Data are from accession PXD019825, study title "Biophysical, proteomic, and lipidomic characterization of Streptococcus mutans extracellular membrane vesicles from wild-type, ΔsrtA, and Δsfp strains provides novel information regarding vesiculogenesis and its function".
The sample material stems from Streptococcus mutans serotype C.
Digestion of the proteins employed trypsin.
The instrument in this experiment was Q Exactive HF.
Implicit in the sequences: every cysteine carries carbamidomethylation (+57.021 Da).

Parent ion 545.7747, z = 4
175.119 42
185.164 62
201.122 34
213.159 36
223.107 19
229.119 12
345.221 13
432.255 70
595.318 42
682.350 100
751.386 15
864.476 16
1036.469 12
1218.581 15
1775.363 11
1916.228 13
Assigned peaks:
y(1) 175.119
y(3) 345.221
y(4) 432.255
y(5) 595.318
y(6) 682.350
b(2) 213.159
b(11)-18 1218.581
a(2) 185.164
int IS 201.122
Match: VLEADGHQWISYVSYSGIR
Match probability: 90%
Modified residues: none; Error: -0.1 ppm; Share of listed intensity explained: 81%; Bond coverage: 6 of 18; Observed mass: 2179.070 Da; Order not fixed by the main ion series: V1-L2, E3-V13, G17-I18